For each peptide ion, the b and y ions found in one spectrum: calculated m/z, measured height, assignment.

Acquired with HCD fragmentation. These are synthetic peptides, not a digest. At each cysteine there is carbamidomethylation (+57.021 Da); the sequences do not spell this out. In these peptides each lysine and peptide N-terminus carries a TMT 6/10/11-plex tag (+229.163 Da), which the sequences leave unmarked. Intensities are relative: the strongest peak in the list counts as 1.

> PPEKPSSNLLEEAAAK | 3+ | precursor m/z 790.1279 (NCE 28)
447.313,0.50 y2;
518.350,0.50 y3;
589.387,0.50 y4;
704.914,1.00 b9 2+;
761.456,1.00 b10 2+;
825.977,1.00 b11 2+;
847.472,0.50 y6;
890.498,0.50 b12 2+

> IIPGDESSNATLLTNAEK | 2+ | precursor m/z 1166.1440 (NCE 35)
343.254,1.00 b1;
376.276,0.36 y1;
456.338,0.80 b2;
505.318,0.12 y2;
576.355,0.12 y3;
690.398,0.13 y4;
725.440,0.17 b5;
791.446,0.22 y5;
854.482,0.05 b6;
904.530,0.17 y6;
941.514,0.04 b7;
1017.614,0.11 y7;
1028.546,0.02 b8;
1118.662,0.11 y8;
1142.589,0.06 b9;
1189.699,0.07 y9;
1213.626,0.04 b10;
1303.742,0.02 y10;
1314.674,0.05 b11;
1390.774,0.05 y11;
1427.758,0.04 b12;
1477.806,0.07 y12;
1540.842,0.02 b13;
1606.849,0.04 y13;
1721.875,0.02 y14;
1875.950,0.17 y16

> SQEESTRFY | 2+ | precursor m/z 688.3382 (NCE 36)
182.081,0.16 y1;
317.202,0.32 b1;
329.150,0.30 y2;
445.261,0.30 b2;
485.251,0.10 y3;
524.267,1.00 b7 2+;
574.303,0.65 b3;
586.298,0.11 y4;
597.801,0.18 b8 2+;
673.330,0.62 y5;
703.346,0.94 b4;
790.378,0.50 b5;
802.373,0.37 y6;
891.426,0.29 b6;
931.416,0.18 y7;
1059.474,0.23 y8